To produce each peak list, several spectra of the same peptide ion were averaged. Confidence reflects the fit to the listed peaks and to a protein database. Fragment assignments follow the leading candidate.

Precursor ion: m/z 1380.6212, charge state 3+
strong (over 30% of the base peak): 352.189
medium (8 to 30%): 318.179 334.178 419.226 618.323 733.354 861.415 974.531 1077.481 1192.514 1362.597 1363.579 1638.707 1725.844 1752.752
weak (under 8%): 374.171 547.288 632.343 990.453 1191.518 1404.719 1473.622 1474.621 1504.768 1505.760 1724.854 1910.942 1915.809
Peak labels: 1363.579 [y14], 419.226 [y4], 618.323 [y6], 974.531 [b9], 733.354 [y7], 1077.481 [y11], 1725.844 [b16 iso1], 1192.514 [y12], 1752.752 [y17], 318.179 [b3], 1638.707 [y16], 990.453 [y10], 1474.621 [y15-H2O iso1], 1724.854 [b16], 1915.809 [y18], 547.288 [y5], 1505.760 [b14 iso1], 1504.768 [b14], 1473.622 [y15-H2O], 632.343 [b6]
Ranked matches:
1) LGFKGETQINSDLTGYGQWEYNFQGNN(deam)SEGADAQTGNK | 0.45
2) LGFKGETQINSDLTGYGQWEYNFQGN(deam)NSEGADAQTGNK | 0.30
3) LGFKGETQINSDLTGYGQWEYN(deam)FQGNNSEGADAQTGNK | 0.05
4) LGFKGETQIN(deam)SDLTGYGQWEYNFQGNNSEGADAQTGNK | 0.05

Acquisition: The sample comes from Escherichia coli. Fragmentation was done with HCD.